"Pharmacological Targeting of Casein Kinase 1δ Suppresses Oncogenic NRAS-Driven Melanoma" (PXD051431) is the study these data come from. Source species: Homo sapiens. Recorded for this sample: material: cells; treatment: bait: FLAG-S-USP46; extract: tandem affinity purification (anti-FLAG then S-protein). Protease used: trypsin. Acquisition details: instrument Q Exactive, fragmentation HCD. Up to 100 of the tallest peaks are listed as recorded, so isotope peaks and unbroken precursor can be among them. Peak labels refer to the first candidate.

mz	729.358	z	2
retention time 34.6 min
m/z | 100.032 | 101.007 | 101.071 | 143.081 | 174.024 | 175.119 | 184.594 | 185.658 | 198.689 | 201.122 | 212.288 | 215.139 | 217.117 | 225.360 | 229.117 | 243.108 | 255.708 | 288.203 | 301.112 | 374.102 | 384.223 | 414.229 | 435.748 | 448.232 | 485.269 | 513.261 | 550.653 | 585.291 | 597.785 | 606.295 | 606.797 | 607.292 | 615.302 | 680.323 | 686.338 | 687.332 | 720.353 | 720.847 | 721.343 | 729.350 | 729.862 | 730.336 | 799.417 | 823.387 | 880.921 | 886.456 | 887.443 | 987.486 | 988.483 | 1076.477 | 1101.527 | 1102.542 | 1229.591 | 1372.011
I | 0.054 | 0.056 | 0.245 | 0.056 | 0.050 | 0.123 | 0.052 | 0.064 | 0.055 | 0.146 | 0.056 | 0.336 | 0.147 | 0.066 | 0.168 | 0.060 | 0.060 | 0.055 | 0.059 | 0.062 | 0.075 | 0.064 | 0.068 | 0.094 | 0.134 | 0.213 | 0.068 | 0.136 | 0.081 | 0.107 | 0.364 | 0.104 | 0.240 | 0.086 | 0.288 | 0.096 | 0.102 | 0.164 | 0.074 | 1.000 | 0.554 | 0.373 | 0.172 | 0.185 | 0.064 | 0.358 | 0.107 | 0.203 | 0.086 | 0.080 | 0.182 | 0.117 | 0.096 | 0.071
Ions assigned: y1 at 175.119, y2 at 288.203, y3 at 448.232, y4 at 585.291, y5 at 686.338, y6 at 799.417, y7 at 886.456, y8 at 987.486, y9 at 1101.527, y10 at 1229.591, y10²⁺ at 615.302, b2 at 229.117, y10-H2O²⁺ at 606.295, y10-NH3²⁺ at 606.797, a2 at 201.122, precursor-H2O²⁺ at 720.353, precursor-NH3²⁺ at 720.847, int. IT at 215.139, int. QN at 243.108, imm(Q) at 101.071, precursor-NH3²⁺ iso1 at 721.343, y8 iso1 at 988.483
Sequence: VEQNTSITHC(+57.02)LR [99%]
Chemical formula: C59H100N20O21S; Explained intensity: 46%; Cleavages seen: 10 of 11; Precursor neutral mass: 1456.701 Da; Cleavage: one end was not made by the enzyme; Residues whose order the peaks leave open: V1-E2